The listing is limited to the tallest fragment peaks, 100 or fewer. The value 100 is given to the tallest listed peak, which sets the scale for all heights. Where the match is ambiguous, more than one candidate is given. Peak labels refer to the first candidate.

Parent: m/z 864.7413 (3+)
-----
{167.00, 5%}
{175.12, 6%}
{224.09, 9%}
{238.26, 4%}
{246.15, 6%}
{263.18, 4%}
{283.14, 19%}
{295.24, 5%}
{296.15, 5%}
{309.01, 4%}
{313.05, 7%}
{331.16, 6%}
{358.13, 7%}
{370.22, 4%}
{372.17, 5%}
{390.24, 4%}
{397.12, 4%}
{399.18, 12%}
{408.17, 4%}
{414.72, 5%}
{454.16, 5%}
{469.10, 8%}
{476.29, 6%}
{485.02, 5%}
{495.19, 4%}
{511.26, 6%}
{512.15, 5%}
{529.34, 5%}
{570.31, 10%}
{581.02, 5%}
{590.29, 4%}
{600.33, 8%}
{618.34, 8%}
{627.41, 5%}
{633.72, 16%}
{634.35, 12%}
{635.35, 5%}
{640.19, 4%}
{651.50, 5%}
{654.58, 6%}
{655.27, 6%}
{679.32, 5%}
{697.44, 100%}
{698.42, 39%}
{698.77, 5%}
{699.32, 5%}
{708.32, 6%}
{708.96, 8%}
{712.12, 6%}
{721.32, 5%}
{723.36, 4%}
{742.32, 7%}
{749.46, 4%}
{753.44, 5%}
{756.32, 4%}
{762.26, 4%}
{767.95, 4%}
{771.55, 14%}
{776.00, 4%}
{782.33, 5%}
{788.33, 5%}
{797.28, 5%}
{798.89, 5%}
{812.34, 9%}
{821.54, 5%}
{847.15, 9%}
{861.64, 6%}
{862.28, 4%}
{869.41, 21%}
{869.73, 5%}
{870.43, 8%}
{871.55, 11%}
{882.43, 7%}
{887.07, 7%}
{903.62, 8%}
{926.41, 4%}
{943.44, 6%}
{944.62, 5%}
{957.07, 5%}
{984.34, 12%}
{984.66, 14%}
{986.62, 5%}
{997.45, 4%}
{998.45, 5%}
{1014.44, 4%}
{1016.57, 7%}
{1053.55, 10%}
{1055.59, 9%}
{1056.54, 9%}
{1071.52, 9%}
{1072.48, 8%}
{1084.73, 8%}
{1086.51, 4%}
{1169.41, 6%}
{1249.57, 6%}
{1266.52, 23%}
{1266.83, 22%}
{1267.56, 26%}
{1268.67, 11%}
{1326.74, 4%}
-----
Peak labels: 175.12 (y1), 295.24 (b3-H2O), 529.34 (y5), 600.33 (y6), 633.72 (y13 2+), 697.44 (y7), 698.42 (y7 iso1), 771.55 (b9), 812.34 (y8), 869.41 (y9), 943.44 (b11), 984.66 (y10), 1014.44 (b12), 1053.55 (b13-H2O), 1055.59 (y11), 1071.52 (b13), 1266.52 (y13), 1326.74 (b16)
Ranking:
1. QALTGGDGAGDAGPSAPNADGDPASGPLR - highly likely
Calculated mass: 2591.1848 Da
Matched intensity: 36%
Bonds covered: 13 of 28
Taxon: Chlamydomonas reinhardtii
Neutral mass: 2591.202 Da
Residues whose order the peaks leave open: Q1-A9, G10-D11, P14-A16, P17-N18, S25-L28

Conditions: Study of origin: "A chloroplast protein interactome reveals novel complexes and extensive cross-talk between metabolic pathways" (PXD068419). The sample comes from Chlamydomonas reinhardtii. Affinity purification-mass spectrometry of Venus-3xFLAG-tagged chloroplast proteins in Chlamydomonas reinhardtii was used to map chloroplast protein-protein interactions. Each tagged bait line was purified twice from independently grown cultures, and co-purifying proteins were identified by LC-MS/MS. Cryo-ground cells, digitonin solubilization, anti-FLAG magnetic bead pull-down with 3xFLAG peptide elution, short SDS-PAGE, in-gel trypsin digestion; nanoLC C18 30-min gradient, Orbitrap Fusion Lumos DDA positive mode, HCD ion-trap MS2. Sample conditions: material: cells; genotype: expressing Venus-3xFLAG-tagged chloroplast protein; treatment: anti-FLAG affinity purification; medium: TP medium, air bubbling, 150 umol photons m-2 s-1 light; extract: FLAG pull-down eluate, in-gel tryptic digest. Proteolytic enzyme: trypsin. Instrument = Orbitrap Fusion Lumos. Expect fragment mass errors of up to 0.5 m/z.